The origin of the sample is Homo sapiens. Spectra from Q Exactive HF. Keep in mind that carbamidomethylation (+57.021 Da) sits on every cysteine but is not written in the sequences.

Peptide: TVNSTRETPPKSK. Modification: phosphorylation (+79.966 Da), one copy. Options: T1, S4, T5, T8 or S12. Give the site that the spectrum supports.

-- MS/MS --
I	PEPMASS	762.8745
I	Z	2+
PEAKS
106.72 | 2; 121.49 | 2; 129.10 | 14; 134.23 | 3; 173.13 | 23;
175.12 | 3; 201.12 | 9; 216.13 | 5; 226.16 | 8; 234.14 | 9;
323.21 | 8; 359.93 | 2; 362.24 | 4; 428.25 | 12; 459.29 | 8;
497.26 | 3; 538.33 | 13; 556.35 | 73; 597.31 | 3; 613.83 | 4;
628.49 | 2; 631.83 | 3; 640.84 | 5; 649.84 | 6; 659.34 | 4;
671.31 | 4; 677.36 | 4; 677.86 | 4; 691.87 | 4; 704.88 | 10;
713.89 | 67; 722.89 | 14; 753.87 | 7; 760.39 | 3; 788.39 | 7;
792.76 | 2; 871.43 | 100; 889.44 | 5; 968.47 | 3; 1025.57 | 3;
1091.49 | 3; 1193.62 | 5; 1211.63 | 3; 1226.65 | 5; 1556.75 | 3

It is on T8, making the peptide TVNSTRET(ph)PPKSK. Evidence: b6 at 659.34 and b7 at 788.39. Fits T8. Does not fit T5. Ion evidence (b6 at 659.34 and b7 at 788.39) fits T8, not S4. The ions y2 at 234.14, y4 at 459.29 and y5 at 556.35 fit T8 and not S12.

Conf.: firm
Assigned peaks: 129.10 = y1-H2O, 173.13 = a2, 201.12 = b2, 216.13 = y2-H2O, 226.16 = PK internal, 234.14 = y2, 323.21 = PPK internal, 362.24 = y3, 459.29 = y4, 538.33 = y5-H2O, 556.35 = y5, 613.83 = y11-H3PO4^2+, 640.84 = b12-H3PO4^2+, 659.34 = b6, 713.89 = precursor-H3PO4^2+, 753.87 = precursor-H2O^2+, 760.39 = a7, 788.39 = b7, 871.43 = b8-H3PO4, 968.47 = b9-H3PO4, 1025.57 = y9-H3PO4, 1193.62 = b11-H3PO4, 1226.65 = y11-H3PO4